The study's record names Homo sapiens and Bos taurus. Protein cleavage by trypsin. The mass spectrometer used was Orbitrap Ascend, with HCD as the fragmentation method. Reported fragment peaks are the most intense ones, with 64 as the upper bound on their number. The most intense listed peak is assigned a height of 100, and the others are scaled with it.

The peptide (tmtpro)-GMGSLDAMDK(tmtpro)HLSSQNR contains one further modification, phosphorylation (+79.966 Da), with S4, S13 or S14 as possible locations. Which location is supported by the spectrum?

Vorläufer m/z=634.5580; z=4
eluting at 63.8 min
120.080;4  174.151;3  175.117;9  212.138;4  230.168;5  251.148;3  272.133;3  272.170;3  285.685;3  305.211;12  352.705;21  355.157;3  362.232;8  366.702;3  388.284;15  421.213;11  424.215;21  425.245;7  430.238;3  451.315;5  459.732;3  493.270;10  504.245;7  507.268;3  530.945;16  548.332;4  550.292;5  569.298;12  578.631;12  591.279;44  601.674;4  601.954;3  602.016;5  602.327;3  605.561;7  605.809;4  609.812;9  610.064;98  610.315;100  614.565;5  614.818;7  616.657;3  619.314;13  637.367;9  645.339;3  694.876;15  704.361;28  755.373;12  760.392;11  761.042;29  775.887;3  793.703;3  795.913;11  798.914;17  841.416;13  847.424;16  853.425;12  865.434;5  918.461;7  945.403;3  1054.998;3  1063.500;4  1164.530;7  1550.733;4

Ion evidence (y11 3+ at 530.945, y5 at 591.279 and y6 at 704.361) fits S4, not S13. Putting the modification on S4 matches y11 3+ at 530.945, y5 at 591.279 and y6 at 704.361; putting it on S14 does not. Site: S4. Peptide: (tmtpro)-GMGS(ph)LDAMDK(tmtpro)HLSSQNR.

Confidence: firm, 99%
Peak identities: 610.32 = precursor-H3PO4 4+ M+1, 610.06 = precursor-H3PO4 4+, 591.28 = y5, 704.36 = y6, 798.91 = b10-H3PO4 2+, 847.42 = b6-H3PO4, 530.95 = y11 3+, 694.88 = y9 2+, 841.42 = y7, 619.31 = b4-H3PO4, 853.43 = y12 2+, 305.21 = cleaved tag, 421.21 = y7 2+, 795.91 = y11 2+, 760.39 = y10 2+, 493.27 = b2, 175.12 = y1, 637.37 = y8 2+, 362.23 = b1, 425.25 = y8 3+, 918.46 = b7-H3PO4, 1164.53 = b9-H3PO4, 504.25 = y4, 550.29 = b3, 548.33 = int(DK(tmtpro)), 945.40 = b6, 251.15 = int(HL), 507.27 = y10 3+, 272.13 = y2-NH3